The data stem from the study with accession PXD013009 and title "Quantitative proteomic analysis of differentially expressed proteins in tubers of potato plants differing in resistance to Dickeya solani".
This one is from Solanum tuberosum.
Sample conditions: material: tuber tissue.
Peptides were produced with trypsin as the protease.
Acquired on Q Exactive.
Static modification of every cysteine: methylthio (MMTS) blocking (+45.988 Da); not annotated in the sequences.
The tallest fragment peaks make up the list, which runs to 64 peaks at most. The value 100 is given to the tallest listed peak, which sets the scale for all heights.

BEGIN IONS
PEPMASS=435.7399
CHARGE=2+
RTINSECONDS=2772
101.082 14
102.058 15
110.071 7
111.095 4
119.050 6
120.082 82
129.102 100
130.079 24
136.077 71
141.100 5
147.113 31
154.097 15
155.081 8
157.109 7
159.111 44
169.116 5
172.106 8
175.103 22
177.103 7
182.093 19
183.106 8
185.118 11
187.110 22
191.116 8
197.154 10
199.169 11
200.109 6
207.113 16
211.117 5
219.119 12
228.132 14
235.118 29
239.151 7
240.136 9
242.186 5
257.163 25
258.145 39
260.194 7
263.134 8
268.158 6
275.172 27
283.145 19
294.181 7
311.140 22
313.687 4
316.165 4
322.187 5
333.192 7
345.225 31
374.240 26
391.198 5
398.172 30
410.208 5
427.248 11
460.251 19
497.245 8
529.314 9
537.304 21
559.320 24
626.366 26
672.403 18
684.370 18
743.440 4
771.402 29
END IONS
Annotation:
- 147.113: y1
- 275.172: y2
- 374.240: y3
- 537.304: y4
- 684.370: y5
- 771.402: y6
- 187.110: b2
- 497.245: b4
- 129.102: y1-H2O
- 257.163: y2-H2O
- 258.145: y2-NH3
- 316.165: b3-H2O
- 159.111: a2
- 391.198: YVQ internal
- 398.172: SFY internal
- 410.208: FYV internal
- 120.082: imm F
- 136.077: imm Y
Proposed peptide: VSFYVQK (confidence 99%)
Modifications: none
Calculated mass: 869.4647 Da
Precursor mass error: +0.6 ppm
Intensity explained: 52%
Bonds covered: 6 of 6
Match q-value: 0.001
Observed mass: 869.465 Da
Further peaks fit a co-eluting peptide: QAIVDGLR, charge 2, m/z 436.25; its peaks: y3 345.225, y4 460.251, y5 559.320, y6 672.403, y7 743.440